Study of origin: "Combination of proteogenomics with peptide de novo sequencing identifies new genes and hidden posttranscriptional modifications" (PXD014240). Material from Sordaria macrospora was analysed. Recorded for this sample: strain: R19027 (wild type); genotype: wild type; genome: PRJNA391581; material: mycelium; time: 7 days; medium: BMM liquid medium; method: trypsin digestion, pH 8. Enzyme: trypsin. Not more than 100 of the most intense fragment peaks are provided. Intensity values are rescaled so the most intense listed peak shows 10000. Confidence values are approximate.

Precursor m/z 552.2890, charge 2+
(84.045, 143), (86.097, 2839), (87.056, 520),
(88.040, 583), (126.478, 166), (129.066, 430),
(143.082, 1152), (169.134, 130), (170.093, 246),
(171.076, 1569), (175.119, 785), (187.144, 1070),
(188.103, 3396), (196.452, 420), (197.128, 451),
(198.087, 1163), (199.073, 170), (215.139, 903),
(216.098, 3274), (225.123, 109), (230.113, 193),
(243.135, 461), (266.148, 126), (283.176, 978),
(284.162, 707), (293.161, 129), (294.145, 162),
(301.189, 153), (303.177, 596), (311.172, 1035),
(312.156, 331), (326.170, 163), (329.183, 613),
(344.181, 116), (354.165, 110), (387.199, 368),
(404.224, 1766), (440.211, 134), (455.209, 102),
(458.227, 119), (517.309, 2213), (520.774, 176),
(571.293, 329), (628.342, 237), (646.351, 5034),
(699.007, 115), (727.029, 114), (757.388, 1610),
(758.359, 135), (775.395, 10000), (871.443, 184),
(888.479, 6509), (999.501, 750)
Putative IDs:
#1 NTLEELTQR [99%]
PTMs: none
Molecular formula: C45H78N14O18
Precursor mass error: +1.4 ppm
Intensity explained: 84%
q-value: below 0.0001
Source protein: 3-hydroxyisobutyryl-CoA hydrolase (SMACR_02624, A0A8S9A3M2)
Residues: 336-344
Species: Sordaria macrospora
Measured neutral mass: 1102.563 Da
Peak assignments: 175.119 (y1), 303.177 (y2), 404.224 (y3), 517.309 (y4), 646.351 (y5), 775.395 (y6), 888.479 (y7), 216.098 (b2), 329.183 (b3), 458.227 (b4), 387.199 (y3-NH3), 628.342 (y5-H2O), 757.388 (y6-H2O), 198.087 (b2-H2O), 199.073 (b2-NH3), 311.172 (b3-H2O), 312.156 (b3-NH3), 440.211 (b4-H2O), 87.056 (a1), 188.103 (a2), 301.189 (a3), 187.144 (int. TL-CO), 197.128 (int. TL-H2O), 215.139 (int. TL), 225.123 (int. LE-H2O), 230.113 (int. TQ), 243.135 (int. LE), 326.170 (int. TLE-H2O), 344.181 (int. TLE), 84.045 (immonium E-H2O), 86.097 (immonium L/I)